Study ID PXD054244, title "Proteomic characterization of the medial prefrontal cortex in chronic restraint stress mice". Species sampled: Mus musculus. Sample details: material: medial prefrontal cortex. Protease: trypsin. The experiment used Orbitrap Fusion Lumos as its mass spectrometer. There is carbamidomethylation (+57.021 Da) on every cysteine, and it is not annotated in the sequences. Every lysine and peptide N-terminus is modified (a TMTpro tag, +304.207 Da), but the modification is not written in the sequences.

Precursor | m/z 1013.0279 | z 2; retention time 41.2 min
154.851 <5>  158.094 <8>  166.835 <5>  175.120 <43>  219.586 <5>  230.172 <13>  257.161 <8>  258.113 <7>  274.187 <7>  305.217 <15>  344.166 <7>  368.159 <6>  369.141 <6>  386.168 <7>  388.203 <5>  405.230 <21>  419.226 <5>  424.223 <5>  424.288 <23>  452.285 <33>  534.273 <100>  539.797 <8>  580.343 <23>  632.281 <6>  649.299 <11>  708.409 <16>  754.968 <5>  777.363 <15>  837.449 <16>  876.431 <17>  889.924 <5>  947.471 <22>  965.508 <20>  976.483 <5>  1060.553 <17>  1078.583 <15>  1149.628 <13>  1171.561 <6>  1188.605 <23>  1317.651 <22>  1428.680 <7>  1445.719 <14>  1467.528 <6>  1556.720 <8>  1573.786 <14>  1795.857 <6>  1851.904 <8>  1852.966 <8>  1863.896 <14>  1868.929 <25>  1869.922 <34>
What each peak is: 175.120 (y1), 274.187 (y2), 405.230 (y3), 534.273 (y4), 649.299 (y5), 777.363 (y6), 876.431 (y7), 947.471 (y8), 1060.553 (y9), 1188.605 (y10), 1317.651 (y11), 1445.719 (y12), 1573.786 (y13), 452.285 (b1), 580.343 (b2), 708.409 (b3), 837.449 (b4), 965.508 (b5), 1078.583 (b6), 1149.628 (b7), 158.094 (y1-NH3), 257.161 (y2-NH3), 388.203 (y3-NH3), 632.281 (y5-NH3), 1428.680 (y12-NH3), 1556.720 (y13-NH3), 424.288 (a1), 368.159 (int. QQE-H2O), 386.168 (int. QQE), 305.217 (whole tag)
Top hit: FQQEQLAVQDEMVR
Probability: 99%
Modifications: only the fixed ones
Intensity explained: 74%
Cleavages seen: 13 of 13
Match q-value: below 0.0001
From protein: MICOS complex subunit Mic25 (Chchd6, Q91VN4)
Organism: Mus musculus
Precursor neutral mass: 2024.041 Da